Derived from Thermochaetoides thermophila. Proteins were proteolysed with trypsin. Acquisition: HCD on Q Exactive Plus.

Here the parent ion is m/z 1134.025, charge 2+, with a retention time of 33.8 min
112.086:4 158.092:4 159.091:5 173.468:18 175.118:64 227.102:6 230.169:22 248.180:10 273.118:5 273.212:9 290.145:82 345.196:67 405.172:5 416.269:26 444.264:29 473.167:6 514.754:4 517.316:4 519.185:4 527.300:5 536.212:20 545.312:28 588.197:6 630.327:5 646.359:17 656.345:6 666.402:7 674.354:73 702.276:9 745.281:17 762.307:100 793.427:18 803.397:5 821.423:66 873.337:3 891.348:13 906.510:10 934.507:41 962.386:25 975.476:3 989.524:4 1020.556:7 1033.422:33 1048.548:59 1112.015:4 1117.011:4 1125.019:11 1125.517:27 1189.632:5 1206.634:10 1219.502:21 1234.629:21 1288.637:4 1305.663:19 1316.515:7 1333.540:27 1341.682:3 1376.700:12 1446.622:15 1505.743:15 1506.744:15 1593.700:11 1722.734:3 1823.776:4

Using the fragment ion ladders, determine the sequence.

The precursor m/z of 1134.025 at charge 2+ translates to a neutral mass of 2266.035 Da.

Series: y; read from: C-terminus; start: water plus a proton (19.018):
y1 175.118: +156.100 = R
y2 290.145: +115.027 = D
y3 405.172: +115.027 = D
y4 536.212: +131.040 = M
y6 762.307: +226.095 = possibly E + P
y7 891.348: +129.041 = E
y8 962.386: +71.038 = A
y9 1033.422: +71.036 = A
y10 1219.502: +186.080 = W
y11 1333.540: +114.038 = N
y12 1446.622: +113.082 = L/I
y13 1593.700: +147.078 = F
y14 1722.734: +129.034 = E
y15 1823.776: +101.042 = T
Whole peptide (MH+) minus the last y ion: 443.27 = possibly D + V, after taking off the terminal +229.16

Stepping through the b ions from the N-terminus, beginning from a proton (1.007):
b1 345.196: +344.189 = D with the terminal +229.16
b2 444.264: +99.068 = V
b3 545.312: +101.048 = T
b4 674.354: +129.042 = E
b5 821.423: +147.069 = F
b6 934.507: +113.084 = L/I
b7 1048.548: +114.041 = N
b8 1234.629: +186.081 = W
b9 1305.663: +71.034 = A
b10 1376.700: +71.037 = A
b11 1505.743: +129.043 = E

From these steps alone: [TMT6plex]-DVTEFLNWAAE[226.095 Da]MDDR. I and L are not distinguished.

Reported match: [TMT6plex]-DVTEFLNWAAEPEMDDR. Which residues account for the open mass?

- PE: calculated 226.095, observed 226.095
The whole peptide comes to 2266.042 Da, against 2266.035 measured.

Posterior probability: 0.99
What each peak is: 112.086 immonium R-NH3 | 158.092 y1-NH3 | 159.091 immonium W | 175.118 y1 | 227.102 internal EP | 230.169 intact tag | 273.118 y2-NH3 | 290.145 y2 | 345.196 b1 | 405.172 y3 | 416.269 a2 | 444.264 b2 | 473.167 internal PEMD | 517.316 a3 | 519.185 y4-NH3 | 527.300 b3-H2O | 536.212 y4 | 545.312 b3 | 588.197 internal PEMDD | 646.359 a4 | 656.345 b4-H2O | 674.354 b4 | 745.281 y6-NH3 | 762.307 y6 | 793.427 a5 | 821.423 b5 | 873.337 y7-H2O | 891.348 y7 | 906.510 a6 | 934.507 b6 | 962.386 y8 | 1020.556 a7 | 1033.422 y9 | 1048.548 b7 | 1125.019 p-H2O 2+ | 1125.517 p-NH3 2+ | 1206.634 a8 | 1219.502 y10 | 1234.629 b8 | 1288.637 b9-NH3 | 1305.663 b9 | 1316.515 y11-NH3 | 1333.540 y11 | 1376.700 b10 | 1446.622 y12 | 1505.743 b11 | 1506.744 b11 isotope | 1593.700 y13 | 1722.734 y14 | 1823.776 y15